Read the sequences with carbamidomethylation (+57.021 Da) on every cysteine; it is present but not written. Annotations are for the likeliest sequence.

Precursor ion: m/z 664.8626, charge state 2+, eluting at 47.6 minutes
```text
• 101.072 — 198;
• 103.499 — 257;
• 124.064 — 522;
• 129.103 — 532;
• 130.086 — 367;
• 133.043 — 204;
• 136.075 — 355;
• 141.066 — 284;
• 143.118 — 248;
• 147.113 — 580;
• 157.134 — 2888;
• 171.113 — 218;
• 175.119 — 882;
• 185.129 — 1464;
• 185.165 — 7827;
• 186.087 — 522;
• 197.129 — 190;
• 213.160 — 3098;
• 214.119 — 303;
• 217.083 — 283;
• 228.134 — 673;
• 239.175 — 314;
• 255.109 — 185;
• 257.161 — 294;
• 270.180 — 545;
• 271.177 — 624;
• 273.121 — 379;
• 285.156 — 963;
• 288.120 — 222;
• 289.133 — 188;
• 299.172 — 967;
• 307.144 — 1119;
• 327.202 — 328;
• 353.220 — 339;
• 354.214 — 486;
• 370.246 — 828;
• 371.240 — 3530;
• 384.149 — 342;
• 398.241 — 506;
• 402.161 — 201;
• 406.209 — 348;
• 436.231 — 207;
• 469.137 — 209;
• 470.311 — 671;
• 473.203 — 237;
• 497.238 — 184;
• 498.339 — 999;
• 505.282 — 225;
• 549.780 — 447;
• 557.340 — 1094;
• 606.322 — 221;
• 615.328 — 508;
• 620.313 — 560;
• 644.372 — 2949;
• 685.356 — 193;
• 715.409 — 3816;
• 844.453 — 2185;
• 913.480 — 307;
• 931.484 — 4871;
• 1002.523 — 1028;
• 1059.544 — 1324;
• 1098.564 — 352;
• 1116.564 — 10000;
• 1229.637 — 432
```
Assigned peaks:
y12	1116.56
a2	185.17
y9	931.48
y7	715.41
y3	371.24
b2	213.16
y6	644.37
y8	844.45
y11	1059.54
y5	557.34
y10	1002.52
internal-LGGA	299.17
y1	175.12
a5	370.25
internal-LGG	228.13
y4	470.31
b3	270.18
internal-GGA	186.09
y13++	615.33
b5	398.24
y3-NH3	354.21
y12-H2O++	549.78
y13	1229.64
internal-GGAS	273.12
b4	327.20
y9-H2O	913.48
y2-NH3	257.16
internal-SE	217.08
internal-LG-CO	143.12
internal-ASE	288.12
y13-H2O++	606.32
internal-LG	171.11
b8	685.36
internal-VP	197.13
Best match: VLGGASEASSVPVR
Confidence in the match: near certain, 99%
Modified residues: none
Formula: C56H97N17O20
Share of listed intensity explained: 77%
Bonds covered: 12 of 13
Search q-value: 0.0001
Residues the ladder does not order: P12-V13

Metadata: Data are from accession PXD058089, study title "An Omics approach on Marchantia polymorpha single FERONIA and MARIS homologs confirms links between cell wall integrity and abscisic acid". Source organism: Marchantia polymorpha. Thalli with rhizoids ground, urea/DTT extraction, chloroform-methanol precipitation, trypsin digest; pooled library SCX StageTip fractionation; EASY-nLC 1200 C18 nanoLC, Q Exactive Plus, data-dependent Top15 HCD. Proteolysis was carried out with trypsin. Measured on Q Exactive Plus (HCD).